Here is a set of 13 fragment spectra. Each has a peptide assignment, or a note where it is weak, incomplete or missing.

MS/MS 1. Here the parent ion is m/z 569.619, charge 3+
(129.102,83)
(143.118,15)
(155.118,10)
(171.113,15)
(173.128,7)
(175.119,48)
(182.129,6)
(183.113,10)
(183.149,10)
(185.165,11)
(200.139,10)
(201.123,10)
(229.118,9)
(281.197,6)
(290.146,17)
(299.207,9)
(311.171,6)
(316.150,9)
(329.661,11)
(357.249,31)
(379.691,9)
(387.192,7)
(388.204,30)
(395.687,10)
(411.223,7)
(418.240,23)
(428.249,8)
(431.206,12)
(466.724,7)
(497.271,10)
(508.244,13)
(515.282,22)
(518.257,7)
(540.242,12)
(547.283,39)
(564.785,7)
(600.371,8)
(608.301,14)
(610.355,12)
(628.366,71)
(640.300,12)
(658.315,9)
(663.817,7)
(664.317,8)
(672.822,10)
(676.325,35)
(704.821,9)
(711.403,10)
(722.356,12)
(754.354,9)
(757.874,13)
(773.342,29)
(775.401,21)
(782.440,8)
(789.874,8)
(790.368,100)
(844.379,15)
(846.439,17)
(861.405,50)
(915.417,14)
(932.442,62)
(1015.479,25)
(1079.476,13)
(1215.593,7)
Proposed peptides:
- KAVESLM[Oxidation]AANEEKDR, 99%
Monoisotopic mass: 1705.8305 Da
Order not shown by the fragments: none
What each peak is: 175.12 is y1; 290.15 is y2; 418.24 is y3; 547.28 is y4; 676.33 is y5; 790.37 is y6; 395.69 is y6^2; 861.41 is y7; 431.21 is y7^2; 932.44 is y8; 466.72 is y8^2; 1079.48 is y9; 540.24 is y9^2; 640.30 is y11^2; 704.82 is y12^2; 754.35 is y13^2; 789.87 is y14^2; 200.14 is b2; 299.21 is b3; 428.25 is b4; 515.28 is b5; 628.37 is b6; 775.40 is b7; 388.20 is b7^2; 846.44 is b8; 658.32 is y5-18; 329.66 is y5-18^2; 773.34 is y6-17; 844.38 is y7-17; 915.42 is y8-17; 1015.48 is y9-64; 508.24 is y9-64^2; 1215.59 is y11-64; 608.30 is y11-64^2; 672.82 is y12-64^2; 722.36 is y13-64^2; 757.87 is y14-64^2; 182.13 is b2-18; 183.11 is b2-17; 281.20 is b3-18; 411.22 is b4-17; 497.27 is b5-18; 610.36 is b6-18; 711.40 is b7-64; 379.69 is b7-17^2; 782.44 is b8-64; 600.37 is a6; 143.12 is internal AV-28; 171.11 is internal AV; 173.13 is internal SL-28; 201.12 is internal SL; 229.12 is internal VE; 316.15 is internal VES

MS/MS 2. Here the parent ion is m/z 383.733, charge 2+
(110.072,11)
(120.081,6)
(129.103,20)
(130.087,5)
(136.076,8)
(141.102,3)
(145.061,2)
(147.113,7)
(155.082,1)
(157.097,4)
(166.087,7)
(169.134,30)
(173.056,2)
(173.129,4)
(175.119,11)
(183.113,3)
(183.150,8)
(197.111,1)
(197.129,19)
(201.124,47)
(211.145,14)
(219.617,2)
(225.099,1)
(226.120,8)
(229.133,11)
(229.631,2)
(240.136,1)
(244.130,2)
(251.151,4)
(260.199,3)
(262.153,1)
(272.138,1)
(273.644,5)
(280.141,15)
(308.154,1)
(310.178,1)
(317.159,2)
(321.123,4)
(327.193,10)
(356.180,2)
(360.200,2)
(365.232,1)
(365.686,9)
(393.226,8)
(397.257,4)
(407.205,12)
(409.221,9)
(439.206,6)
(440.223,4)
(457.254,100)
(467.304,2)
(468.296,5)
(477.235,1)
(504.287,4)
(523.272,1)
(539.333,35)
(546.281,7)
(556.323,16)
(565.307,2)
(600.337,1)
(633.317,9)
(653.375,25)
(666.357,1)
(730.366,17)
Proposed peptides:
- IPVPANR, 98%
Monoisotopic mass: 765.4497 Da
Order not shown by the fragments: A5-N6
What each peak is: 175.12 is y1; 360.20 is y3; 457.25 is y4; 229.13 is y4^2; 556.32 is y5; 653.38 is y6; 327.19 is y6^2; 211.15 is b2; 272.14 is y2-17; 440.22 is y4-17; 183.15 is a2

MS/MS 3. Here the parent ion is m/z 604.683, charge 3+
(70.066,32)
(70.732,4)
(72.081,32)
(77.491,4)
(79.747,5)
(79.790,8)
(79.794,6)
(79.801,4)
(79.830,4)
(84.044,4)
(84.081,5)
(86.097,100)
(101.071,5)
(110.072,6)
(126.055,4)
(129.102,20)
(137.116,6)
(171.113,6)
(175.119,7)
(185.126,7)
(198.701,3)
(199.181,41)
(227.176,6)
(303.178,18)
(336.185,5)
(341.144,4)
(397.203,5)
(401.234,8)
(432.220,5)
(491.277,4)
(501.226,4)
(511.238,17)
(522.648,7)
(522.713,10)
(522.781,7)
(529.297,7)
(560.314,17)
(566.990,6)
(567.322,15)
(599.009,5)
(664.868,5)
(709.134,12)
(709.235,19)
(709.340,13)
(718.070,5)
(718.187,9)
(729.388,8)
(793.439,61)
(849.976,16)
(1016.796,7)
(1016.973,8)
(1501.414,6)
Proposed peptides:
- IIKERELELQKEQR, 99%
Monoisotopic mass: 1811.0265 Da
Order not shown by the fragments: R5-E8, L9-Q10
What each peak is: 175.12 is y1; 303.18 is y2; 432.22 is y3; 560.31 is y4; 401.23 is y6^2; 664.87 is y10^2; 729.39 is y11^2; 793.44 is y12^2; 529.30 is y12^3; 849.98 is y13^2; 566.99 is y13^3; 227.18 is b2; 199.18 is a2; 599.01 is parent-17^3; 84.04 is imm. E-18; 84.08 is imm. K-17; 86.10 is imm. L/I; 101.07 is imm. Q

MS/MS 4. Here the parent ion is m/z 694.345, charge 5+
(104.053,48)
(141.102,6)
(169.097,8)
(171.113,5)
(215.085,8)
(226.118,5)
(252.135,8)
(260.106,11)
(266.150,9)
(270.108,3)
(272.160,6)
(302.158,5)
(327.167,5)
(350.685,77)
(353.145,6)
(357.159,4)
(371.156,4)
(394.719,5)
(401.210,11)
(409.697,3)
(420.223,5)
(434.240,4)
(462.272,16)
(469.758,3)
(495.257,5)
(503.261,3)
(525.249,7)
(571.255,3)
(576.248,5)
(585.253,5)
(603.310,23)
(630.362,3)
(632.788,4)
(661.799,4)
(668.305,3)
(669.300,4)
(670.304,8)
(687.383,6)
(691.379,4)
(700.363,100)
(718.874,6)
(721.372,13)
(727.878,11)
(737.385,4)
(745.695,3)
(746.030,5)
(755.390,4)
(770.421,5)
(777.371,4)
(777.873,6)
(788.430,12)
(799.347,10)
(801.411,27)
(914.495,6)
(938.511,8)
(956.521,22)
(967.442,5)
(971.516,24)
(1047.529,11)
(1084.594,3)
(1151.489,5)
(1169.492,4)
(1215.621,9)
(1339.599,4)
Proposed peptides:
- GAMPPAPVPAGTPAPPGPATM[Oxidation]MPDGTLGLTPPTTER, 45%
- GAMPPAPVPAGTPAPPGPATMM[Oxidation]PDGTLGLTPPTTER, 45%
Localization is not certain.
What each peak is (best match): 603.31 is y5; 302.16 is y5^2; 700.36 is y6; 350.69 is y6^2; 801.41 is y7; 401.21 is y7^2; 914.50 is y8; 971.52 is y9; 1084.59 is y10; 727.88 is y14^2; 260.11 is b3; 357.16 is b4; 525.25 is b6; 721.37 is b8; 1047.53 is b12; 1215.62 is b14; 718.87 is y14-18^2; 141.10 is internal PA-28; 169.10 is internal PA; 171.11 is internal LG; 226.12 is internal PAG; 252.14 is internal PPG; 266.15 is internal PPA; 270.11 is internal PDG; 272.16 is internal GTL; 327.17 is internal PAGT; 371.16 is internal PDGT; 420.22 is internal PAPPG; 462.27 is internal PPAPV; 495.26 is internal PAGTPA; 571.26 is internal PGPATM[Oxidation]; 104.05 is imm. M

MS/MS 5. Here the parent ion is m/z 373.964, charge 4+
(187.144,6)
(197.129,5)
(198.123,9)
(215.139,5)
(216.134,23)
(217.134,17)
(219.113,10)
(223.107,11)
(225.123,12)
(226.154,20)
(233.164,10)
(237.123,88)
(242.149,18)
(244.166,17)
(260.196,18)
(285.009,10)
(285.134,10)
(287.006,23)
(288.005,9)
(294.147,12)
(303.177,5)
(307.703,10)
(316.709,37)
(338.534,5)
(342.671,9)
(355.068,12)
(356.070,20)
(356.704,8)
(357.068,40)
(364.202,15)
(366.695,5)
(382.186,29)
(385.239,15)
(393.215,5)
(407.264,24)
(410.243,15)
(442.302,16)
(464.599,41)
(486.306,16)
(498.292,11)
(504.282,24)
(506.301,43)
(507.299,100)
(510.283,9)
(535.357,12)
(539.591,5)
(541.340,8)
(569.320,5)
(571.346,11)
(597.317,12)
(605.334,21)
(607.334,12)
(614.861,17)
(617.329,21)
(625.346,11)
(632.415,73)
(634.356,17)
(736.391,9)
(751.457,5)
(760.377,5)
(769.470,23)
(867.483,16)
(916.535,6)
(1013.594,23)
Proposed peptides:
- TYSKPFHPKFIK, 99%
Monoisotopic mass: 1491.8238 Da
Order not shown by the fragments: I11-K12
What each peak is: 260.20 is y2; 407.26 is y3; 535.36 is y4; 632.42 is y5; 316.71 is y5^2; 769.47 is y6; 385.24 is y6^2; 916.54 is y7; 1013.59 is y8; 507.30 is y8^2; 338.53 is y8^3; 571.35 is y9^2; 614.86 is y10^2; 410.24 is y10^3; 464.60 is y11^3; 617.33 is b10^2; 237.12 is a2; 198.12 is internal SK-18; 216.13 is internal SK; 226.15 is internal KP; 285.13 is internal FH; 382.19 is internal PFH; 486.31 is internal PKFI; 510.28 is internal KPFH; 607.33 is internal PFHPK

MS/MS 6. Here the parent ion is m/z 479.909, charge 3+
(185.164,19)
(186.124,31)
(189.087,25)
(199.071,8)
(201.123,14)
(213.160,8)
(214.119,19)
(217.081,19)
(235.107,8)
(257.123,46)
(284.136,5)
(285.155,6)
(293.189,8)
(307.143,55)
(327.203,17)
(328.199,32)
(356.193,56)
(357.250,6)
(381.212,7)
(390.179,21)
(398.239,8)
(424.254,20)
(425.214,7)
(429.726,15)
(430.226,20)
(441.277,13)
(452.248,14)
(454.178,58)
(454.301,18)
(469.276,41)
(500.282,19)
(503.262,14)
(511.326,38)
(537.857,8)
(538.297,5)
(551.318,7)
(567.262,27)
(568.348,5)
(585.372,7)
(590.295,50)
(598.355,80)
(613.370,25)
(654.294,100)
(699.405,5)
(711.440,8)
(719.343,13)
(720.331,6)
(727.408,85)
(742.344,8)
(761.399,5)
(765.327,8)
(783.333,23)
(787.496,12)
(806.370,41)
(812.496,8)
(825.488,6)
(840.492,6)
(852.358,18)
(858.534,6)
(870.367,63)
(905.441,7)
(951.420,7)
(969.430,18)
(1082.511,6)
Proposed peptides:
- AANVLVSESLM[Oxidation]C[Carbamidomethyl]K, 99%
Monoisotopic mass: 1436.7003 Da
Order not shown by the fragments: A1-N3, C12-K13
What each peak is: 307.14 is y2; 454.18 is y3; 567.26 is y4; 284.14 is y4^2; 654.29 is y5; 783.33 is y6; 870.37 is y7; 969.43 is y8; 1082.51 is y9; 257.12 is b3; 356.19 is b4; 469.28 is b5; 568.35 is b6; 390.18 is y3-64; 503.26 is y4-64; 590.30 is y5-64; 719.34 is y6-64; 765.33 is y6-18; 806.37 is y7-64; 852.36 is y7-18; 905.44 is y8-64; 951.42 is y8-18; 452.25 is b5-17; 551.32 is b6-17; 328.20 is a4; 185.16 is internal VL-28; 186.12 is internal NV-28; 189.09 is internal SE-28; 199.07 is internal SE-18; 201.12 is internal SL; 213.16 is internal VL; 214.12 is internal NV; 217.08 is internal SE; 285.16 is internal ANV; 327.20 is internal NVL; 398.24 is internal ANVL

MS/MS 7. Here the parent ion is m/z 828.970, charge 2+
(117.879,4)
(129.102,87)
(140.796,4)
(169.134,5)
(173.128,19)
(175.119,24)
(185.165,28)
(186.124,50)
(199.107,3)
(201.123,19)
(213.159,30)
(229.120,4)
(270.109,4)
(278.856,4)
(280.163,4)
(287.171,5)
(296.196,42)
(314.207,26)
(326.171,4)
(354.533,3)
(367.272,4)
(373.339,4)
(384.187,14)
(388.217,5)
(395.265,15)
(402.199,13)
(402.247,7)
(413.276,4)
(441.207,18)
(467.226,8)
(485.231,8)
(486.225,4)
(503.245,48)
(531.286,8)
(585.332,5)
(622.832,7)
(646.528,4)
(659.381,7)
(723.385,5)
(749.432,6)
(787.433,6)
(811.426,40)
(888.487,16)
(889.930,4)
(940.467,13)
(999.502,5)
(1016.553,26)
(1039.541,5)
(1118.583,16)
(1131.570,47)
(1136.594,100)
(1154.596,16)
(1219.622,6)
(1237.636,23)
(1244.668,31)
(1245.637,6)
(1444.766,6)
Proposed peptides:
- VLTVIN[Deamidated]QTQKENLR, 98%
Monoisotopic mass: 1655.9206 Da
Order not shown by the fragments: V1-L2, N12-L13
What each peak is: 175.12 is y1; 402.25 is y3; 531.29 is y4; 659.38 is y5; 787.43 is y6; 888.49 is y7; 1016.55 is y8; 1131.57 is y9; 1244.67 is y10; 622.83 is y10^2; 1444.77 is y12; 213.16 is b2; 314.21 is b3; 413.28 is b4; 999.50 is y8-17; 296.20 is b3-18; 395.27 is b4-18; 185.17 is a2

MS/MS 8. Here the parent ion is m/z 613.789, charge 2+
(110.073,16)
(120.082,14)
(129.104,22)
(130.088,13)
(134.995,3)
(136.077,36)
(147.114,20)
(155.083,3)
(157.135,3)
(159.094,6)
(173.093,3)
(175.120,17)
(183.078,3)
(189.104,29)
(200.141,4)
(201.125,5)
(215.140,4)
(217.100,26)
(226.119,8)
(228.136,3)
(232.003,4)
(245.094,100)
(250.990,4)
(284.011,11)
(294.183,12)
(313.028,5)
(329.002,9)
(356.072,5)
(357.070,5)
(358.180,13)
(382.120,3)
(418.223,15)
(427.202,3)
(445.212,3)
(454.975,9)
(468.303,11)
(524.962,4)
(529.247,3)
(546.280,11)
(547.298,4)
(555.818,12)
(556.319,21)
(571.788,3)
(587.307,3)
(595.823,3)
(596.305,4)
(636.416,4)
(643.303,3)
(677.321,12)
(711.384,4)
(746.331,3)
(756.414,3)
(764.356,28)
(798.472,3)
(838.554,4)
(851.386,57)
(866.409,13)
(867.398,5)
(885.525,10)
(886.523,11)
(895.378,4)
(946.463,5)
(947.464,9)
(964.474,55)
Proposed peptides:
- [Acetyl]-YGLSSMQGWR, 99%
Monoisotopic mass: 1225.5550 Da
Order not shown by the fragments: Y1-G2, G8-W9
What each peak is: 175.12 is y1; 418.22 is y3; 546.28 is y4; 677.32 is y5; 764.36 is y6; 851.39 is y7; 964.47 is y8; 529.25 is y4-17; 946.46 is y8-18; 245.09 is b2-18; 358.18 is b3-18; 445.21 is b4-18; 201.13 is internal LS; 136.08 is imm. Y; 159.09 is imm. W

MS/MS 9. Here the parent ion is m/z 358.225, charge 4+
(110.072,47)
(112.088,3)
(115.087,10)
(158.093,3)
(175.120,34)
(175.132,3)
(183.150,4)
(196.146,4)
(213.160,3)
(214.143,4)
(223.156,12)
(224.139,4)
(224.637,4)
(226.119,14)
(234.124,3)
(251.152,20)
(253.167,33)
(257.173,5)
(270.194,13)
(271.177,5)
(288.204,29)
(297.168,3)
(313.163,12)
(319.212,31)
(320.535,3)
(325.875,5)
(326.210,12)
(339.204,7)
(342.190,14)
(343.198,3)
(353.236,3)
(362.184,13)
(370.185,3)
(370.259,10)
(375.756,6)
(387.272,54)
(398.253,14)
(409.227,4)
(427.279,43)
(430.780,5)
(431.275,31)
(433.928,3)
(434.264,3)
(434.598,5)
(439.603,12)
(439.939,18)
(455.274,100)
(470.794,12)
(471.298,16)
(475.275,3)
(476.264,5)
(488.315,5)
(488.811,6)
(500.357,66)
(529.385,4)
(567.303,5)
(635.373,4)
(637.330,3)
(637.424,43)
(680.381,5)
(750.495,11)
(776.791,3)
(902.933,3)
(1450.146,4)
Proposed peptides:
- IRAGGPQLHLVIR, 99%
Monoisotopic mass: 1428.8678 Da
Order not shown by the fragments: A3-G4, P6-Q7
What each peak is: 175.12 is y1; 288.20 is y2; 387.27 is y3; 500.36 is y4; 319.21 is y5^2; 750.50 is y6; 375.76 is y6^2; 488.32 is y8^2; 325.88 is y8^3; 439.60 is y12^3; 270.19 is b2; 398.25 is b4; 455.27 is b5; 680.38 is b7; 158.09 is y1-17; 271.18 is y2-17; 431.28 is y7-17^2; 253.17 is b2-17; 370.26 is a4; 427.28 is a5; 213.16 is internal LV; 223.16 is internal LH-28; 226.12 is internal PQ; 251.15 is internal LH; 339.20 is internal PQL; 342.19 is internal RAGG; 476.26 is internal PQLH; 110.07 is imm. H; 112.09 is imm. R-17; 439.94 is y12^3 iso1

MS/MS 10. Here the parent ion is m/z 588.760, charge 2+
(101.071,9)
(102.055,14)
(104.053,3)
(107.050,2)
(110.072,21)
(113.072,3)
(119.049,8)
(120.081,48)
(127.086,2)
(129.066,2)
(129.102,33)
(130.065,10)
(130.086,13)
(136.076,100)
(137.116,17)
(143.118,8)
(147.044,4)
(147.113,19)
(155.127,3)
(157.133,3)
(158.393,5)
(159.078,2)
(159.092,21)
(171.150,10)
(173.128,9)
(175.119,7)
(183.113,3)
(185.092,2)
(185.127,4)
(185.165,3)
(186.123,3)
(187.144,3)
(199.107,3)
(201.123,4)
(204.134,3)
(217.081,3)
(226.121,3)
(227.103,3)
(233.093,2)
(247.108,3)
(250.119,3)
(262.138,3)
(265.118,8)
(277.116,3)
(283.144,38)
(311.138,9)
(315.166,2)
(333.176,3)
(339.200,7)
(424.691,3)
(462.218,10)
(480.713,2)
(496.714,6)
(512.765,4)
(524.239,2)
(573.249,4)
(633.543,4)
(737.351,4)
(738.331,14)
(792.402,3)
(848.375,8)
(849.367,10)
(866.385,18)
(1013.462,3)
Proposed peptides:
- YFQFQ[Deamidated]EEGK, 85%
Monoisotopic mass: 1175.5135 Da
Order not shown by the fragments: F4-Q5
What each peak is: 147.11 is y1; 204.13 is y2; 333.18 is y3; 462.22 is y4; 738.33 is y6; 866.39 is y7; 1013.46 is y8; 311.14 is b2; 129.10 is y1-18; 130.09 is y1-17; 186.12 is y2-18; 315.17 is y3-18; 573.25 is y5-18; 848.38 is y7-18; 849.37 is y7-17; 424.69 is y7-18^2; 283.14 is a2; 277.12 is internal FQ[Deamidated]; 101.07 is imm. Q; 102.06 is imm. E; 120.08 is imm. F; 136.08 is imm. Y

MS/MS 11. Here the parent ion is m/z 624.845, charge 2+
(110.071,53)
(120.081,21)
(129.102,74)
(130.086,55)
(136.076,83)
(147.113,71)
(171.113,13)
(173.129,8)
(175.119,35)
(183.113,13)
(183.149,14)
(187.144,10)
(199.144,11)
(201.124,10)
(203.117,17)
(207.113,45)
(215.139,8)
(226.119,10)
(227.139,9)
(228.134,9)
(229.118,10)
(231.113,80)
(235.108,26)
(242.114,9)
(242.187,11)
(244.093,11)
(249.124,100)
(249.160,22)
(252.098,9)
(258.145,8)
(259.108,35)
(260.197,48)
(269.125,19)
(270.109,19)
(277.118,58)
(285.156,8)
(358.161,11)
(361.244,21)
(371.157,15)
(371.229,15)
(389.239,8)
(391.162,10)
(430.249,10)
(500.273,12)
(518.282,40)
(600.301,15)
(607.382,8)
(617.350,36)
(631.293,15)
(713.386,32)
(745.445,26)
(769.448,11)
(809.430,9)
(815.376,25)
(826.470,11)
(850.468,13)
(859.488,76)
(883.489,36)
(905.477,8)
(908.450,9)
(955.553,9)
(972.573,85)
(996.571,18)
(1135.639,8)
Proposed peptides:
- [Acetyl]-AYINKVEELK, 99%
Monoisotopic mass: 1247.6762 Da
Order not shown by the fragments: none
What each peak is: 147.11 is y1; 260.20 is y2; 389.24 is y3; 518.28 is y4; 617.35 is y5; 745.45 is y6; 859.49 is y7; 430.25 is y7^2; 972.57 is y8; 1135.64 is y9; 277.12 is b2; 129.10 is y1-18; 130.09 is y1-17; 242.19 is y2-18; 371.23 is y3-18; 500.27 is y4-18; 955.55 is y8-17; 259.11 is b2-18; 249.12 is a2; 201.12 is internal VE-28; 228.13 is internal IN; 229.12 is internal VE; 358.16 is internal VEE; 136.08 is imm. Y

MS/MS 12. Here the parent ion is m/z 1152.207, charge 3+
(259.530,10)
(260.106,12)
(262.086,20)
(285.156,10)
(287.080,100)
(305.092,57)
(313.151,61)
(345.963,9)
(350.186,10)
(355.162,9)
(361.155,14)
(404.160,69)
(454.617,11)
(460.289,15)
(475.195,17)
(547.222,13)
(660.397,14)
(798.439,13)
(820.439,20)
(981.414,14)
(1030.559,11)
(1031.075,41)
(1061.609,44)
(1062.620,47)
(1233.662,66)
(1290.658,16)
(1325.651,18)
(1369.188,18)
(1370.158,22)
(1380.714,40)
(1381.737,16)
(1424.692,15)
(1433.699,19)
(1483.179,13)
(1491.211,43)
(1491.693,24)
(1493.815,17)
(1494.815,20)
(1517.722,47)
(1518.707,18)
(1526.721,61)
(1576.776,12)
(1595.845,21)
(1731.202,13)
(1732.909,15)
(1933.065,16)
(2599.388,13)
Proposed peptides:
- [Carbamyl]-TC[Carbamidomethyl]VADESAENC[Carbamidomethyl]DKSLHTLFGDKLC[Carbamidomethyl]TVATLR, 90%
Monoisotopic mass: 3453.5963 Da
Order not shown by the fragments: T1-C2, D5-D12, K13-T17, G20-D21, K22-L23, T25-V26, A27-R30
What each peak is: 460.29 is y4; 660.40 is y6; 820.44 is y7; 1061.61 is y9; 1233.66 is y11; 1380.71 is y12; 1493.82 is y13; 1030.56 is y18^2; 305.09 is b2; 404.16 is b3; 475.20 is b4; 981.41 is b17^2; 1424.69 is y25-17^2; 1517.72 is y27-17^2; 287.08 is b2-18; 260.11 is internal C[Carbamidomethyl]V; 262.09 is internal C[Carbamidomethyl]T; 361.16 is internal C[Carbamidomethyl]TV; 1062.62 is y9 iso1; 1494.82 is y13 iso1

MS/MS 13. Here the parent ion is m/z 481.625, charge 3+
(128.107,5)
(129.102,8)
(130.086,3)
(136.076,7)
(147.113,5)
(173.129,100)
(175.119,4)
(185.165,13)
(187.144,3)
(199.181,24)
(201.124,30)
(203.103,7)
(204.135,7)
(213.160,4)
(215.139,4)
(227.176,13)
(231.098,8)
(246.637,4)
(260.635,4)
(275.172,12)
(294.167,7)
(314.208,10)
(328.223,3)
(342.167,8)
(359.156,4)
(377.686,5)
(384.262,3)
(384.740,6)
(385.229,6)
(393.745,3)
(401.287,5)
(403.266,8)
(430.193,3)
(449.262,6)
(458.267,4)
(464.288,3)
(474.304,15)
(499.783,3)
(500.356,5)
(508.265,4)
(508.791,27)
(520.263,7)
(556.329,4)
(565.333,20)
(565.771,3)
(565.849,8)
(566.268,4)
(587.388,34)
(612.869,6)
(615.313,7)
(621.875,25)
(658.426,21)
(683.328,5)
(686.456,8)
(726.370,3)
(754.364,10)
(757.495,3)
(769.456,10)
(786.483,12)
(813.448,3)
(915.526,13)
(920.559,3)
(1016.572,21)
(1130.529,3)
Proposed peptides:
- SILLTEQALAKAGK, 99%
Monoisotopic mass: 1441.8504 Da
Order not shown by the fragments: S1-I2
What each peak is: 147.11 is y1; 204.14 is y2; 275.17 is y3; 403.27 is y4; 474.30 is y5; 587.39 is y6; 658.43 is y7; 786.48 is y8; 393.75 is y8^2; 915.53 is y9; 458.27 is y9^2; 1016.57 is y10; 508.79 is y10^2; 565.33 is y11^2; 621.88 is y12^2; 201.12 is b2; 314.21 is b3; 129.10 is y1-18; 130.09 is y1-17; 769.46 is y8-17; 385.23 is y8-17^2; 449.26 is y9-18^2; 499.78 is y10-18^2; 556.33 is y11-18^2; 612.87 is y12-18^2; 173.13 is a2; 187.14 is internal LT-28; 199.18 is internal IL-28; 203.10 is internal TE-28; 215.14 is internal LT; 227.18 is internal IL; 231.10 is internal TE; 328.22 is internal LLT; 359.16 is internal TEQ; 384.26 is internal ALAK; 430.19 is internal TEQA

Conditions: The sample analysed here came from Homo sapiens. Digestion enzyme: trypsin. Fragmentation by HCD.